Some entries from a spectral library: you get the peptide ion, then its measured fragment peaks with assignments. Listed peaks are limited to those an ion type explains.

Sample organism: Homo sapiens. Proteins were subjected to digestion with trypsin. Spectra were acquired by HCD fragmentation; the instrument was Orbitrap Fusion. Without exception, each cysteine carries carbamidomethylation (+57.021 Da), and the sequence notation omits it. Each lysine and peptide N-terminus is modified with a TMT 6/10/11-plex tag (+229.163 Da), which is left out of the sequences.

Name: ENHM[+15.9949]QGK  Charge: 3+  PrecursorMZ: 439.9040
230.1701/405 (tag ion)
297.1482/87 (b3-NH3++)
305.6603/696 (b3++)
331.2137/90 (a1)
359.2112/246 (b1)
376.2717/198 (y1)
415.2824/67 (y2-H2O)
418.5677/140 (prec-CH4SO+++)
418.9051/143 (prec-CH4SO+++ iso1)
433.2962/711 (y2)
445.2567/214 (a2)
473.2546/999 (b2)
544.3319/348 (y3-NH3)
561.3544/423 (y3)
582.3193/230 (a3)
593.2903/80 (b3-NH3)
610.3126/377 (b3)
644.3871/252 (y4-CH4SO)
693.3503/89 (b4-CH4SO)
Confidence: almost certain, 98%

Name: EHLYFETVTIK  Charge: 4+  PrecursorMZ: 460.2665
120.0803/309 (imm(F))
136.0752/449 (imm(Y))
173.1283/38 (int(TV-CO))
187.1432/238 (int(TI-CO))
201.1226/22 (int(TV))
215.1369/25 (int(TI))
230.1693/139 (tag ion)
248.6388/68 (b2++)
277.1178/60 (int(FE))
277.1546/24 (int(LY))
283.1428/89 (int(YF-CO))
305.1804/276 (b3++)
311.1379/44 (int(YF))
331.2146/25 (a1)
359.2095/118 (b1)
360.1554/130 (int(FET-H2O))
376.2746/999 (y1)
378.1652/58 (int(FET))
386.7122/391 (b4++)
468.2751/55 (a2)
489.3577/387 (y2)
496.2707/537 (b2)
524.7670/163 (b6++)
566.2864/133 (b7-H2O++)
581.3581/54 (a3)
590.4060/294 (y3)
609.3529/516 (b3)
744.4227/34 (a4)
772.4156/312 (b4)
Confidence: almost certain, 99%

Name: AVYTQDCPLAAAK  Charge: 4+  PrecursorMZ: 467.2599
133.0430/349 (imm(C(cam)))
136.0754/713 (imm(Y))
143.0813/81 (int(AA))
183.1488/273 (int(PL-CO))
211.1433/176 (int(PL))
224.1624/37 (y2++)
230.1116/48 (int(TQ))
230.1698/307 (tag ion)
244.0919/84 (int(QD))
273.2121/92 (a1)
276.0641/59 (int(DC))
282.1798/86 (int(PLA))
301.2071/347 (b1)
345.1408/91 (int(TQD))
371.1731/47 (int(CPL))
372.2793/207 (a2)
376.2746/776 (y1)
400.2742/999 (b2)
404.1221/48 (int(QDC))
447.3116/827 (y2)
518.3481/736 (y3)
535.3429/77 (a3)
563.3373/635 (b3)
589.3856/502 (y4)
646.3685/139 (b4-H2O)
664.3862/208 (b4)
702.4655/75 (y5)
774.4314/42 (b5-H2O)
792.4487/54 (b5)
799.5193/93 (y6)
889.4590/50 (b6-H2O)
907.4711/234 (b6)
1067.4991/105 (b7)
Confidence: almost certain, 99%